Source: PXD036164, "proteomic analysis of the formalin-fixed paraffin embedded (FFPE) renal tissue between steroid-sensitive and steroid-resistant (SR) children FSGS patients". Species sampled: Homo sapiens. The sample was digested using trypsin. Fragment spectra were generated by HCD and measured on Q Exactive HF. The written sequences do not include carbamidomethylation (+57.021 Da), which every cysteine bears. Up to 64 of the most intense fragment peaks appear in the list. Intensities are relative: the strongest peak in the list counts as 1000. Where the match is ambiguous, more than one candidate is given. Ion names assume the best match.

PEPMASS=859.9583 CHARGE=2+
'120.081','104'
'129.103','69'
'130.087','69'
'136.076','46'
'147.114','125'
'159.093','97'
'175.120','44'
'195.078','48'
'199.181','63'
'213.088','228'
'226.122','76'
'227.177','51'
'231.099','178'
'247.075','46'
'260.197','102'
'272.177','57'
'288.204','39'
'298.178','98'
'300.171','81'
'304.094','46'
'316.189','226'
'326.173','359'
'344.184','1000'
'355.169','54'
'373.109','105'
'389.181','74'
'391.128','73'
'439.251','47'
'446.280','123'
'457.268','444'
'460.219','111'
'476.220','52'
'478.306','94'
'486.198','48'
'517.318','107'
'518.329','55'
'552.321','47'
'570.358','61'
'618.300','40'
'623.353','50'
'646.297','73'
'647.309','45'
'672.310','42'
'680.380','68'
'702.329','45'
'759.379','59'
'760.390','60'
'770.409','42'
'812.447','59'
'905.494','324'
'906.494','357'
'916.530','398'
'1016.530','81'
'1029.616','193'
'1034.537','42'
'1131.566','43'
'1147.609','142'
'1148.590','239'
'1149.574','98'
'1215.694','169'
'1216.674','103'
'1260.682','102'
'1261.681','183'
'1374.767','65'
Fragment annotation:
* 147.114 = y1 +K
* 478.306 = y4 +LAF
* 916.530 = y9
* 1029.616 = y10 +L
* 1215.694 = y11 +W
* 247.075 = b2 +MD
* 304.094 = b3 +G
* 391.128 = b4 +S
* 129.103 = y1-H2O
* 130.087 = y1-NH3
* 486.198 = b5-H2O
* 120.081 = imm. F
* 159.093 = imm. W
Best hit: MDGSIWLGPNAVLAFK
Estimated probability: 99%
Chemical formula: C80H123N19O21S
Mass error: +9.2 ppm
Intensity explained: 19%
Cleavages seen: 8 of 15
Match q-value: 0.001
Species: Homo sapiens
Observed mass: 1717.902 Da
Order taken from the database: M1-D2, G8-V12, L13-F15